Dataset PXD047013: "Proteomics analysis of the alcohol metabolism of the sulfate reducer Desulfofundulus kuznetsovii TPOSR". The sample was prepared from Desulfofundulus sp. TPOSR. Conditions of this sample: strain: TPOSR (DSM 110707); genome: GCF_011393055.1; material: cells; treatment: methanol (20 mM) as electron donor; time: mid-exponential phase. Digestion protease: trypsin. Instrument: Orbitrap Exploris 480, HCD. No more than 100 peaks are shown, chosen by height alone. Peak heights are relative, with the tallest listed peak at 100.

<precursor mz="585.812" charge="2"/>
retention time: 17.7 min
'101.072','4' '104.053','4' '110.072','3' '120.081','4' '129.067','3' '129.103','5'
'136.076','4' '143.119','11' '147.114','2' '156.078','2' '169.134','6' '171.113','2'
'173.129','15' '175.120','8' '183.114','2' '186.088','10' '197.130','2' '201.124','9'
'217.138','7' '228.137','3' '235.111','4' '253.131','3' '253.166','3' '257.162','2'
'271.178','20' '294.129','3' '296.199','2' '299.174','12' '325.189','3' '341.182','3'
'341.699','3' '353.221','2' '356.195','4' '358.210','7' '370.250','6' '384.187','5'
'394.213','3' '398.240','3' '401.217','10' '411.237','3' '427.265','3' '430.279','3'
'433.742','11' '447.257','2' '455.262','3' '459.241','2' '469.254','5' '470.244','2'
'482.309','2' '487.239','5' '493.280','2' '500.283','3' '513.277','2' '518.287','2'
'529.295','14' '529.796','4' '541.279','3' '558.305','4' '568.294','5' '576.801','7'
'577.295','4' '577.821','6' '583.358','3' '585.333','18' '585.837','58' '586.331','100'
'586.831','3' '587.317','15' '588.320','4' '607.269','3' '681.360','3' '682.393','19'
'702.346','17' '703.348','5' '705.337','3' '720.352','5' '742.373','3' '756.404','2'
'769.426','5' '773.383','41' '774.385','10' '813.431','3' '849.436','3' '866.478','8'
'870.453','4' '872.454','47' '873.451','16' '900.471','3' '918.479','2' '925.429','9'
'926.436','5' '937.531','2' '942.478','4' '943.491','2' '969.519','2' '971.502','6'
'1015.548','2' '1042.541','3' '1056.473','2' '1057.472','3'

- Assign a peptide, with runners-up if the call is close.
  {"GAGIVADSVPER": 0.99}

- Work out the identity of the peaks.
  101.072 = a2; 129.067 = b2; 175.120 = y1; 186.088 = b3; 271.178 = a4; 299.174 = b4; 370.250 = a5; 384.187 = y3-NH3; 398.240 = b5; 401.217 = y3; 500.283 = y4; 576.801 = p-H2O 2+; 577.295 = p-NH3 2+; 702.346 = y6; 703.348 = y6 M+1; 773.383 = y7; 774.385 = y7 M+1; 872.454 = y8; 873.451 = y8 M+1